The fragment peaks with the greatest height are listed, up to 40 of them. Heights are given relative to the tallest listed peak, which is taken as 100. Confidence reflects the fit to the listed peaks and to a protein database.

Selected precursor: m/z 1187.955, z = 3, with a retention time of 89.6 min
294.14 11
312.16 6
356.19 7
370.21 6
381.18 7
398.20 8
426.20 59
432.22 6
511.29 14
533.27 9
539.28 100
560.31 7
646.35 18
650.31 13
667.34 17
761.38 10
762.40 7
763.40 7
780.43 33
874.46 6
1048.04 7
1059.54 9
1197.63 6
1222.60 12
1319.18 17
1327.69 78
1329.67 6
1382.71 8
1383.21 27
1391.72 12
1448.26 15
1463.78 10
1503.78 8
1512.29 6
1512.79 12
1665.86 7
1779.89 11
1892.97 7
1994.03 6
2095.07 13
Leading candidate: (-17.03)-QTVNLQLQPYSLVTTLNSDLKYNALDLTNNGK, probability 0.99
Modifications: cyclisation to pyroglutamate on the N-terminus
Elemental formula: C157H253N41O53
Matched intensity: 97%
Cleavages seen: 20 of 31
Organism: Homo sapiens
Neutral mass: 3560.843 Da
Order taken from the database: Q1-V3, P9-Y10, S11-V13, S18-D19, L20-K21, N23-A24, N29-K32
Interpreted peaks:
* 432.22 = y(4)
* 533.27 = y(5) +T
* 646.35 = y(6) +L
* 761.38 = y(7) +D
* 874.46 = y(8) +L
* 1059.54 = y(10) +NA
* 1222.60 = y(11) +Y
* 1463.78 = y(13) +LK
* 1665.86 = y(15) +SD
* 1779.89 = y(16) +N
* 1892.97 = y(17) +L
* 1994.03 = y(18) +T
* 2095.07 = y(19) +T
* 1048.04 = y(19)^2+
* 1197.63 = y(22)^2+ +SLV
* 1327.69 = y(24)^2+ +PY
* 1391.72 = y(25)^2+ +Q
* 1448.26 = y(26)^2+ +L
* 1512.29 = y(27)^2+ +Q
* 312.16 = b(3) +(-17.03)-QTV
* 426.20 = b(4) +N
* 539.28 = b(5) +L
* 667.34 = b(6) +Q
* 780.43 = b(7) +L
* 1319.18 = y(24)-NH3^2+
* 1382.71 = y(25)-H2O^2+
* 1383.21 = y(25)-NH3^2+
* 1503.78 = y(27)-NH3^2+
* 294.14 = b(3)-H2O
* 650.31 = b(6)-NH3
* 763.40 = b(7)-NH3
* 398.20 = a(4)
* 511.29 = a(5)
* 356.19 = int(NLQ)
* 370.21 = int(QLQ)
* 560.31 = int(PYSLV)
* 1512.79 = y(27)^2+ isotope

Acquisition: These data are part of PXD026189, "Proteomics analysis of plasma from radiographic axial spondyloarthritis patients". The sample is from Homo sapiens. Conditions of this sample: material: depleted plasma; time: baseline; treatment: none (pre-treatment); clinical group: axial spondyloarthritis, responder. The digestion used trypsin. Data acquired on Q Exactive HF.